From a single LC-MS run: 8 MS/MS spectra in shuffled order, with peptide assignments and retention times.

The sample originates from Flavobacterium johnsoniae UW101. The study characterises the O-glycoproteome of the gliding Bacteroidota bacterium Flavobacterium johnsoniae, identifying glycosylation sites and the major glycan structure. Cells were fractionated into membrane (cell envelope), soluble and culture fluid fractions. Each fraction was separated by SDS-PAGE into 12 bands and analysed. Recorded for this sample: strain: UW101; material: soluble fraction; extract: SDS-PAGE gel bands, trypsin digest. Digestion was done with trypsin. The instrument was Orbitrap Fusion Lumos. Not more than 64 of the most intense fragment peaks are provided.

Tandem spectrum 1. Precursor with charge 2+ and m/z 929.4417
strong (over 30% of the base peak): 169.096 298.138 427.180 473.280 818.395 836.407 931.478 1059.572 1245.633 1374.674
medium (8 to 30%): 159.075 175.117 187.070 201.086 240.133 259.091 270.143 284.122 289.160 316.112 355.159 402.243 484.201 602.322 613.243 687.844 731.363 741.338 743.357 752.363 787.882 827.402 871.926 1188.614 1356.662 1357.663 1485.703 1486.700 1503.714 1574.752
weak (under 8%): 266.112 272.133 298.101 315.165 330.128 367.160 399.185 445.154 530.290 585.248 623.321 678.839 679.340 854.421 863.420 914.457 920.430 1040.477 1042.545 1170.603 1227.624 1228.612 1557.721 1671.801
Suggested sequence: DAPAEEGEKLSEEALNR
Chance of being right: 99%
Fragment ions:
175.12  y1
289.16  y2
402.24  y3
473.28  y4
602.32  y5
731.36  y6
818.40  y7
931.48  y8
1059.57  y9
530.29  y9 2+
1188.61  y10
1245.63  y11
623.32  y11 2+
1374.67  y12
687.84  y12 2+
1503.71  y13
752.36  y13 2+
1574.75  y14
787.88  y14 2+
1671.80  y15
836.41  y15 2+
871.93  y16 2+
187.07  b2
284.12  b3
355.16  b4
484.20  b5
613.24  b6
1040.48  b10
272.13  y2-NH3
914.46  y8-NH3
1042.55  y9-NH3
1170.60  y10-H2O
1227.62  y11-H2O
1228.61  y11-NH3
1356.66  y12-H2O
1357.66  y12-NH3
678.84  y12-H2O 2+
1485.70  y13-H2O
1486.70  y13-NH3
743.36  y13-H2O 2+
1557.72  y14-NH3
827.40  y15-H2O 2+
863.42  y16-NH3 2+
266.11  b3-H2O
159.08  a2
585.25  a6
920.43  p-H2O 2+
169.10  int AP
201.09  int AE
240.13  int APA
259.09  int EE
298.10  int EEG-H2O
298.14  int PAE
315.17  int GEK
316.11  int EEG
330.13  int AEE
427.18  int PAEE
445.15  int EEGE
679.34  y12-H2O 2+ isotope
Elution time: 31.3 minutes

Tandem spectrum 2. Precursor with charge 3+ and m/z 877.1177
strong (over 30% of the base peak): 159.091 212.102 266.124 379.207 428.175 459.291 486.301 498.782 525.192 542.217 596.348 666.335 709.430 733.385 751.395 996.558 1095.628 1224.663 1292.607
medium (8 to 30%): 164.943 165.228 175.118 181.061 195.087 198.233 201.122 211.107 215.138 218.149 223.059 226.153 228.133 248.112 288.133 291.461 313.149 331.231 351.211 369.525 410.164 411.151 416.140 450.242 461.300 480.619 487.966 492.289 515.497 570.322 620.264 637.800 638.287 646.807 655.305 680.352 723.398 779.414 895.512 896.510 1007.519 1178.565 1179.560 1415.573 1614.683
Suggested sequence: KTLSASYPNTDNLEVTWLHGAIAK
Chance of being right: 99%
Fragment ions:
218.15  y2
331.23  y3
459.29  y5
596.35  y6
709.43  y7
895.51  y8
996.56  y9
498.78  y9 2+
1095.63  y10
1224.66  y11
751.40  b7
1178.57  b11
1292.61  b12
646.81  b12 2+
201.12  y2-NH3
570.32  b6-H2O
733.39  b7-H2O
637.80  b12-H2O 2+
638.29  b12-NH3 2+
723.40  a7
195.09  int HG
212.10  int PN
215.14  int TL
228.13  int NL
266.12  int HGA
288.13  int TW
313.15  int PNT
379.21  int LHGA
428.18  int PNTD
542.22  int PNTDN
655.31  int PNTDNL
159.09  Imm-W
896.51  y8 isotope
1179.56  b11 isotope
Elution time: 34.8 minutes

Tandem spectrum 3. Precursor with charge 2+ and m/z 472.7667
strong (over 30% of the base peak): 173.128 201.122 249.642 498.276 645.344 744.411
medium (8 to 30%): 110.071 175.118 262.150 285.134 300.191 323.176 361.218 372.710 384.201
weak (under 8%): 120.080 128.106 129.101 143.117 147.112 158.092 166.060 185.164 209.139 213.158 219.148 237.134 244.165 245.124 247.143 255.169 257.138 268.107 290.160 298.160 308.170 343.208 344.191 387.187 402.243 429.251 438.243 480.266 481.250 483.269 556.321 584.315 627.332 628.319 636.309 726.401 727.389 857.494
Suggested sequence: SLVFHVSR
Chance of being right: 99%
Fragment ions:
175.12  y1
262.15  y2
361.22  y3
498.28  y4
249.64  y4 2+
645.34  y5
323.18  y5 2+
744.41  y6
372.71  y6 2+
857.49  y7
429.25  y7 2+
201.12  b2
300.19  b3
584.32  b5
158.09  y1-NH3
245.12  y2-NH3
343.21  y3-H2O
344.19  y3-NH3
480.27  y4-H2O
481.25  y4-NH3
627.33  y5-H2O
628.32  y5-NH3
726.40  y6-H2O
727.39  y6-NH3
173.13  a2
556.32  a5
185.16  int LV-CO
209.14  int HV-CO
213.16  int LV
219.15  int VF-CO
237.13  int HV
247.14  int VF
257.14  int FH-CO
285.13  int FH
384.20  int VFH
483.27  int VFHV
110.07  Imm-H
120.08  Imm-F
Elution time: 25.7 minutes

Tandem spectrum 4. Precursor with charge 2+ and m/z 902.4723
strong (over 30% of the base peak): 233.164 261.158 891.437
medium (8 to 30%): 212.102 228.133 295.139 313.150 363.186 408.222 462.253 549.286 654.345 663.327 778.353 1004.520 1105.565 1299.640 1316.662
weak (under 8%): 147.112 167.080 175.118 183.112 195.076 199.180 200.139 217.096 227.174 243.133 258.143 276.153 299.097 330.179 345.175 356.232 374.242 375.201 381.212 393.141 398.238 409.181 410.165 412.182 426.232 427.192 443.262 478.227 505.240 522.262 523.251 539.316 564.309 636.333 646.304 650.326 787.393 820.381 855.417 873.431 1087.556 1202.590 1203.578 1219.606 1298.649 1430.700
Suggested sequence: FIINPNTILDNSVSEK
Chance of being right: 99%
Fragment ions:
147.11  y1
276.15  y2
363.19  y3
462.25  y4
549.29  y5
663.33  y6
778.35  y7
891.44  y8
1004.52  y9
1105.57  y10
1219.61  y11
1316.66  y12
1430.70  y13
261.16  b2
374.24  b3
258.14  y2-H2O
345.18  y3-H2O
646.30  y6-NH3
873.43  y8-H2O
1087.56  y10-H2O
1202.59  y11-NH3
1298.65  y12-H2O
1299.64  y12-NH3
650.33  y12-NH3 2+
356.23  b3-H2O
233.16  a2
199.18  int II-CO
200.14  int IN-CO
212.10  int NP
227.17  int II
228.13  int IN
295.14  int PNT-H2O
313.15  int PNT
426.23  int PNTI
427.19  int NPNT
539.32  int PNTIL
654.35  int PNTILD
Elution time: 40.8 minutes

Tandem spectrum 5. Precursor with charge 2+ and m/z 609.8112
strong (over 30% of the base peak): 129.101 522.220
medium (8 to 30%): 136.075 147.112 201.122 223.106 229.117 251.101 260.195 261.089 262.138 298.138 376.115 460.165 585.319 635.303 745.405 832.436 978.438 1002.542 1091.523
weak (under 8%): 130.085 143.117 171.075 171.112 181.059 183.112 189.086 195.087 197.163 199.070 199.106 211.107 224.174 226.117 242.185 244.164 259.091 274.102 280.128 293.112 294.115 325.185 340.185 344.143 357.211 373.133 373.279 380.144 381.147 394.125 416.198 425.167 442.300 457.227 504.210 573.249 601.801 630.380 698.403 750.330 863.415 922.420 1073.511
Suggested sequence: ESGLSDQEILK
Chance of being right: 99%
Fragment ions:
147.11  y1
260.20  y2
373.28  y3
630.38  y5
745.41  y6
832.44  y7
1002.54  y9
274.10  b3
129.10  y1-H2O
130.09  y1-NH3
242.19  y2-H2O
199.07  b2-H2O
189.09  a2
Elution time: 29.3 minutes

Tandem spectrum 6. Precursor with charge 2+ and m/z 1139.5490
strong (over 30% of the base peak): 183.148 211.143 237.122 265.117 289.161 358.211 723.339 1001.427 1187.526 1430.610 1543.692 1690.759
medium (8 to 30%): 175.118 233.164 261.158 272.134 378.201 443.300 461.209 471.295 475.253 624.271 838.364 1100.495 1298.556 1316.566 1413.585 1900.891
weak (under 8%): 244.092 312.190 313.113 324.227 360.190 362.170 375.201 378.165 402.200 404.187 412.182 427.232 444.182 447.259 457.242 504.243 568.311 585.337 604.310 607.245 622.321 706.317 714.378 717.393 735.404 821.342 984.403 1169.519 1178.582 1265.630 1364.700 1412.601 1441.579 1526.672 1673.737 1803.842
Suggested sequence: TYLPIFINESVYDVYGDNR
Chance of being right: 99%
Fragment ions:
175.12  y1
289.16  y2
404.19  y3
461.21  y4
624.27  y5
723.34  y6
838.36  y7
1001.43  y8
1100.50  y9
1187.53  y10
1316.57  y11
1430.61  y12
1543.69  y13
1690.76  y14
1803.84  y15
1900.89  y16
265.12  b2
378.20  b3
475.25  b4
735.40  b6
272.13  y2-NH3
444.18  y4-NH3
607.25  y5-NH3
706.32  y6-NH3
821.34  y7-NH3
984.40  y8-NH3
1169.52  y10-H2O
1298.56  y11-H2O
1412.60  y12-H2O
1413.59  y12-NH3
1526.67  y13-NH3
1673.74  y14-NH3
360.19  b3-H2O
457.24  b4-H2O
717.39  b6-H2O
237.12  a2
447.26  a4
183.15  int LP-CO
211.14  int LP
233.16  int IF-CO
244.09  int NE
261.16  int IF
324.23  int LPI
358.21  int PIF
375.20  int FIN
378.17  int VYD
471.30  int LPIF
504.24  int FINE
585.34  int PIFIN
714.38  int PIFINE
Elution time: 45.5 minutes

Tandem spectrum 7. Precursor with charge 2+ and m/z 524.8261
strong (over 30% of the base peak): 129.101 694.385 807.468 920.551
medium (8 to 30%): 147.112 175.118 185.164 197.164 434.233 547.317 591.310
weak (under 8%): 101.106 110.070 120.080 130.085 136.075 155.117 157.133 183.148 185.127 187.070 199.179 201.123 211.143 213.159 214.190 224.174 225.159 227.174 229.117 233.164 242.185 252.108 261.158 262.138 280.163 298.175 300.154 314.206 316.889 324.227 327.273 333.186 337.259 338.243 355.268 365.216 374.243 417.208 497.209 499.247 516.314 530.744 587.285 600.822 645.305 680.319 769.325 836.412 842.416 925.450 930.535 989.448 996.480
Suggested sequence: KILFLTGTR
Chance of being right: 99%
Fragment ions:
175.12  y1
333.19  y3
434.23  y4
547.32  y5
694.39  y6
807.47  y7
920.55  y8
242.19  b2
355.27  b3
417.21  y4-NH3
224.17  b2-H2O
225.16  b2-NH3
337.26  b3-H2O
338.24  b3-NH3
101.11  a1
214.19  a2
327.27  a3
516.31  p-NH3 2+
199.18  int IL-CO
227.17  int IL
233.16  int LF-CO
261.16  int LF
374.24  int ILF
120.08  Imm-F
Likely also present: VLADLAM(+15.99)NHPEAFK, charge 3, m/z 524.60; its peaks: y1 147.11, b2 213.16, y3 365.22, y5 591.31, y7 842.42, y8 989.45
Elution time: 28.9 minutes

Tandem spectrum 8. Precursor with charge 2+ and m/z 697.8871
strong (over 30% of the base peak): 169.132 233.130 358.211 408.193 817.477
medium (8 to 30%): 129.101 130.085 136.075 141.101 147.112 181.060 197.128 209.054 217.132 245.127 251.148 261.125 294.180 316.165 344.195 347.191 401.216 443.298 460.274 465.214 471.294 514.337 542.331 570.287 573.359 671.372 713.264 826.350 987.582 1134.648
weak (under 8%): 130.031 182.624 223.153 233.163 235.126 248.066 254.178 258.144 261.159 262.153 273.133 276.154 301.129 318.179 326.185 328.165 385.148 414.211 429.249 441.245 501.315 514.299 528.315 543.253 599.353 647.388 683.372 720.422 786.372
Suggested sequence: M(+15.99)LFGIPFLLAEK
Chance of being right: 99%
Fragment ions:
147.11  y1
276.15  y2
347.19  y3
460.27  y4
573.36  y5
720.42  y6
817.48  y7
987.58  y9
1134.65  y10
261.13  b2
408.19  b3
465.21  b4
129.10  y1-H2O
130.09  y1-NH3
258.14  y2-H2O
197.13  b2-CH4SO
344.20  b3-CH4SO
401.22  b4-CH4SO
514.30  b5-CH4SO
233.13  a2
217.13  int PF-CO
233.16  int LF-CO
245.13  int PF
261.16  int LF
318.18  int LFG
358.21  int IPF
471.29  int IPFL
542.33  int PFLLA
671.37  int PFLLAE
Elution time: 47.0 minutes